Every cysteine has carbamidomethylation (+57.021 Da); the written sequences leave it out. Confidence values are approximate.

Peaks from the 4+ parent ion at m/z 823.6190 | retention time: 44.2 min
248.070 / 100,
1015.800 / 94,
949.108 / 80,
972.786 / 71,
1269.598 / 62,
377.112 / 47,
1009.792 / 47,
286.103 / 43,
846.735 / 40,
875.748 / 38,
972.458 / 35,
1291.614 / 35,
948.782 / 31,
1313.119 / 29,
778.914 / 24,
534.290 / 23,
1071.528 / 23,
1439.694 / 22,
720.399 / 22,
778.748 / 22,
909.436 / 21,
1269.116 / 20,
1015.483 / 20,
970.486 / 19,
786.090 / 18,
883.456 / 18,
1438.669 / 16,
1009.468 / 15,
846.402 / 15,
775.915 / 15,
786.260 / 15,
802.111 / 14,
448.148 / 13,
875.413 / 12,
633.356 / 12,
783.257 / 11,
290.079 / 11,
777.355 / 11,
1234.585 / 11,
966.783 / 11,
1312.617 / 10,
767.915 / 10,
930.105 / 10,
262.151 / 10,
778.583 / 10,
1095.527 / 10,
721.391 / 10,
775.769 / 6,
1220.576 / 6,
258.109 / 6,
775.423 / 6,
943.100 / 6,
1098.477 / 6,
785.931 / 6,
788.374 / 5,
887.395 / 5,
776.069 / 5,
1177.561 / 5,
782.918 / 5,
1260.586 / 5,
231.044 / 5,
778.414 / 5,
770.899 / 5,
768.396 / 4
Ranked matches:
- SCEAGYSPSYKEDK[+114.0429]HFGYTSYSVSNSVK: favoured
- SCEAGYSPSYK[+114.0429]EDKHFGYTSYSVSNSVK: outside chance
The site of the modification is ambiguous.
From protein: Cathepsin B (Ctsb, P10605)
Residues: 210-237
Protein's organism: Mus musculus
Explained peaks (best match): b2 248.070; y24³⁺ 13C 949.108; y25³⁺ 13C 972.786; b3 377.112; y21³⁺ 13C 846.735; y25³⁺ 972.458; y12 1291.614; y24³⁺ 948.782; y22²⁺ 13C 1313.119; y5 534.290; y10 1071.528; y7 720.399; y15²⁺ 909.436; y21²⁺ 1269.116; y26³⁺ 1015.483; y9 970.486; y8 883.456; y13 1438.669; y21³⁺ 846.402; b4 448.148; y22³⁺ 875.413; y6 633.356; y11 1234.585; y22²⁺ 1312.617; y18²⁺ 1095.527; y20²⁺ 1220.576; EAG internal 258.109; y14²⁺ 788.374; y21-NH3²⁺ 1260.586

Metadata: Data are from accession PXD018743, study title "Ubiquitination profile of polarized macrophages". Taxon: Mus musculus. Experimental condition: material: macrophages; treatment: vehicle (PBS); extract: K-ε-GG ubiquitin remnant peptide enrichment. Proteins were digested with trypsin. The peptide ions were fragmented by HCD; the mass spectrometer was Q Exactive.